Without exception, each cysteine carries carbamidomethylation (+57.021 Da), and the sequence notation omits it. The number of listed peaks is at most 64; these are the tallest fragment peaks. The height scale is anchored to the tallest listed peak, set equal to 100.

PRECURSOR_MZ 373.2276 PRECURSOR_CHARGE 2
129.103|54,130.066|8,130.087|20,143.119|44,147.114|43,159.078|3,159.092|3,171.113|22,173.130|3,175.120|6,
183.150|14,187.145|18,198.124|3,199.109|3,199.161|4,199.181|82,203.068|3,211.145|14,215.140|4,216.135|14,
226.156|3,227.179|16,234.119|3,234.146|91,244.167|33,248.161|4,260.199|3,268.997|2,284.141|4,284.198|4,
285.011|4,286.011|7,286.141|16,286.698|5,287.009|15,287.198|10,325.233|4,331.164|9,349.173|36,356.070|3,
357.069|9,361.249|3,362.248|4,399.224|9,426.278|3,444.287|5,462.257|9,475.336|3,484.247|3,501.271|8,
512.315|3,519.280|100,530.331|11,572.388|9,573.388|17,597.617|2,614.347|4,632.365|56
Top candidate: LLGLDSK
Estimated confidence: 0.50
Close rivals: ILGLDSK - 0.50
Leucine and isoleucine cannot be told apart here.
Neutral mass: 744.441 Da
Labelled peaks, assuming the first:
y1-H2O: 129.103
y1-NH3: 130.087
internal LG-CO: 143.119
y1: 147.114
internal LG: 171.113
a2: 199.181
internal DS: 203.068
y2-H2O: 216.135
b2: 227.179
y2: 234.146
b3: 284.198
internal GLD: 286.141
y3-H2O: 331.164
y3: 349.173
internal LGLD: 399.224
y4: 462.257
y5-H2O: 501.271
b5: 512.315
y5: 519.280
y6-H2O: 614.347
y6: 632.365

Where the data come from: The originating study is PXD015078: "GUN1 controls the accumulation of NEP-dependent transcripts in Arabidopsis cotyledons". The sample was taken from Arabidopsis thaliana. Sample conditions: strain: Col-0; genotype: wild type; material: seedlings (cotyledons); treatment: none (no lincomycin); time: 6 days after sowing; extract: soluble protein fraction. Proteins were subjected to digestion with trypsin. For these measurements the instrument was Q Exactive.